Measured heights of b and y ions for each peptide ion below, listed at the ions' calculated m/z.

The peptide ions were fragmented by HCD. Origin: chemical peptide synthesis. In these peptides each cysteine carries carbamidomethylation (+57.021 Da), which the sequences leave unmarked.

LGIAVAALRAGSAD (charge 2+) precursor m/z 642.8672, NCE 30
1. 134.045 / 10 "y1"
2. 171.113 / 100 "b2"
3. 205.082 / 30 "y2"
4. 284.197 / 300 "b3"
5. 355.234 / 280 "b4"
6. 420.173 / 20 "y5"
7. 454.302 / 60 "b5"
8. 525.340 / 30 "b6"
9. 576.274 / 130 "y6"
10. 596.377 / 30 "b7"
11. 689.358 / 190 "y7"
12. 760.395 / 410 "y8"
13. 831.432 / 1000 "y9"
14. 865.562 / 50 "b9"
15. 930.500 / 470 "y10"
16. 936.599 / 20 "b10"
17. 993.620 / 30 "b11"
18. 1001.537 / 420 "y11"
19. 1080.652 / 20 "b12"
20. 1114.621 / 20 "y12"
21. 1171.643 / 50 "y13"

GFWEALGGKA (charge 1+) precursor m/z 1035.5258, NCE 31
1. 218.150 / 210 "y2"
2. 275.171 / 200 "y3"
3. 332.193 / 750 "y4"
4. 391.176 / 500 "b3"
5. 445.277 / 910 "y5"
6. 516.314 / 740 "y6"
7. 520.219 / 620 "b4"
8. 591.256 / 1000 "b5"
9. 645.357 / 410 "y7"
10. 704.340 / 400 "b6"
11. 818.383 / 200 "b8"
12. 831.436 / 280 "y8"

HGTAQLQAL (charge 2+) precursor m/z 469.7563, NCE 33
1. 132.102 / 280 "y1"
2. 195.088 / 70 "b2"
3. 203.139 / 240 "y2"
4. 248.119 / 170 "b5++"
5. 296.135 / 40 "b3"
6. 304.661 / 120 "b6++"
7. 367.172 / 190 "b4"
8. 368.690 / 10 "b7++"
9. 404.209 / 40 "b8++"
10. 495.231 / 1000 "b5"
11. 608.315 / 390 "b6"
12. 736.374 / 180 "b7"
13. 807.411 / 60 "b8"